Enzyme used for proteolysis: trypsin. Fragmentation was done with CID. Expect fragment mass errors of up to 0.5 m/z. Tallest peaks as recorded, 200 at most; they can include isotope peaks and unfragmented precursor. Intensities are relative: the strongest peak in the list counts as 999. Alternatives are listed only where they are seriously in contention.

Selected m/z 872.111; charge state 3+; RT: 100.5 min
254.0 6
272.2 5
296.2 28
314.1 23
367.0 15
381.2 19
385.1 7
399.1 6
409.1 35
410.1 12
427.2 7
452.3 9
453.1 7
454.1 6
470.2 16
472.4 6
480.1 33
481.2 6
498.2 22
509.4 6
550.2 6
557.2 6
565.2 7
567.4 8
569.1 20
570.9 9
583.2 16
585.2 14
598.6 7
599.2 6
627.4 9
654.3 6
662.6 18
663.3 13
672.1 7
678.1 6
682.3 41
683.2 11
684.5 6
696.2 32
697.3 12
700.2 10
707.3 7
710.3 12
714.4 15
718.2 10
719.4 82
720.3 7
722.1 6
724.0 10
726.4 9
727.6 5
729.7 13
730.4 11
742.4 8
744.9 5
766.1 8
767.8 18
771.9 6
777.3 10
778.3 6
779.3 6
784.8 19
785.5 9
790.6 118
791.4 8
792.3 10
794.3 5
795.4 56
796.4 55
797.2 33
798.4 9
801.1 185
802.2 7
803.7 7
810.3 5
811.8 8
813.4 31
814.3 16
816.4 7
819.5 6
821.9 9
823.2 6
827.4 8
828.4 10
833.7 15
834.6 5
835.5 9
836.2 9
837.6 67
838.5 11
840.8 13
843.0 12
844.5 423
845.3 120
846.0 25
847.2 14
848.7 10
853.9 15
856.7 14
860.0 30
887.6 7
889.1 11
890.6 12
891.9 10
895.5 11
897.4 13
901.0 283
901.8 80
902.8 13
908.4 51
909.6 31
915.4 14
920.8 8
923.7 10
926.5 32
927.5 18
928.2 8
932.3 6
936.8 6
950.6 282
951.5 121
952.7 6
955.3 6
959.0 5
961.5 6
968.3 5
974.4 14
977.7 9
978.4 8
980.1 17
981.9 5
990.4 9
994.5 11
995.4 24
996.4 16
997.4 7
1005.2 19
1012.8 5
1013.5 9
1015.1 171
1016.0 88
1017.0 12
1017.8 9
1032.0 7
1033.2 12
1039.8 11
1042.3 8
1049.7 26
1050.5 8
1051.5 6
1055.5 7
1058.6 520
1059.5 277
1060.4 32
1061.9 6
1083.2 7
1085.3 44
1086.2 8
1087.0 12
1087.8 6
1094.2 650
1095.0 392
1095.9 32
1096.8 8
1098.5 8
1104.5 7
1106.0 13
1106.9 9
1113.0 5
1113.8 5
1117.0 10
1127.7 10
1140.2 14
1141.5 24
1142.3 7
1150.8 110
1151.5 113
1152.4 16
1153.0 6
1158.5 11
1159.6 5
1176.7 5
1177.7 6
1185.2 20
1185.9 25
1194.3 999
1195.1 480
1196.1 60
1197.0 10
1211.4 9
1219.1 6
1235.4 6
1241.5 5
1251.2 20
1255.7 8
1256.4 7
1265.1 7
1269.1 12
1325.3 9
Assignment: LLSIASEVLSYLQAYEEASHYAR selected as M+1
Probability: 0.90
Formula: C118H181N29O38
Theoretical neutral mass: 2612.3122 Da
Bonds covered: 10 of 22
Precursor neutral mass: 2613.311 Da (M+1 peak)
Residues whose order the peaks leave open: L12-R23
Explained peaks:
296.2 → b3-H2O
314.1 → b3
498.2 → b5
719.4 → y12²⁺
790.6 → y21-H2O³⁺
795.4 → b8-H2O
801.1 → y13²⁺
813.4 → b8
814.3 → b8 iso1
844.5 → y14²⁺
901.0 → y15²⁺
926.5 → b9
927.5 → b9 iso1
950.6 → y16²⁺
1015.1 → y17²⁺
1049.7 → y18-H2O²⁺
1058.6 → y18²⁺
1094.2 → y19²⁺
1150.8 → y20²⁺
1194.3 → y21²⁺